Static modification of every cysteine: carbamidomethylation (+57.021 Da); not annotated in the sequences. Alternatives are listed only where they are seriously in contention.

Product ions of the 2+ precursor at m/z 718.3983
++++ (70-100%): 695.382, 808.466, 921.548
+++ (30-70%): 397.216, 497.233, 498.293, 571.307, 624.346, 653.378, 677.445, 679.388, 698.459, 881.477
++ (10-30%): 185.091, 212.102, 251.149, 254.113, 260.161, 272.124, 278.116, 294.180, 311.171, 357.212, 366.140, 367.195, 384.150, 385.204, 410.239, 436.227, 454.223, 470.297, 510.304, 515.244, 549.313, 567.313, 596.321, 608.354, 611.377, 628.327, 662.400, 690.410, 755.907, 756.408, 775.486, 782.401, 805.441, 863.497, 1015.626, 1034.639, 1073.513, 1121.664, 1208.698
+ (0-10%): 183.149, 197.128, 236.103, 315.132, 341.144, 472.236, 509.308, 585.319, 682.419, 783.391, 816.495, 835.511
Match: [+43.0058]-SPSSLLIANLHLQ [99%]
Modified residues: carbamylation on the N-terminus; Chemical formula: C63H106N18O20; Calculated mass: 1434.7831 Da; Precursor error: -0.7 ppm; Intensity explained: 52%; Protein match: Protein FAM91A1 (FAM91A1, Q658Y4)
Assignments: 185.09 [internal PS] | 251.15 [internal LH] | 254.11 [internal PSS-H2O] | 260.16 [y2] | 272.12 [internal PSS] | 315.13 [b3] | 384.15 [b4-H2O] | 397.22 [y3] | 436.23 [internal ANLH] | 497.23 [b5-H2O] | 498.29 [internal PSSLL] | 509.31 [y9-NH3^2+] | 510.30 [y4] | 515.24 [b5] | 611.38 [internal PSSLLI] | 624.35 [y5] | 628.33 [b6] | 653.38 [y12^2+] | 695.38 [y6] | 808.47 [y7] | 921.55 [y8] | 1034.64 [y9] | 1121.66 [y10] | 1208.70 [y11]

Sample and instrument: Origin (species): Homo sapiens. Experimental condition: strain: BT-474; material: cultured breast cancer cells; extract: full proteome, hydrophilic strong anion exchange fractionation; fraction: 6. MS2 fragmentation method: HCD.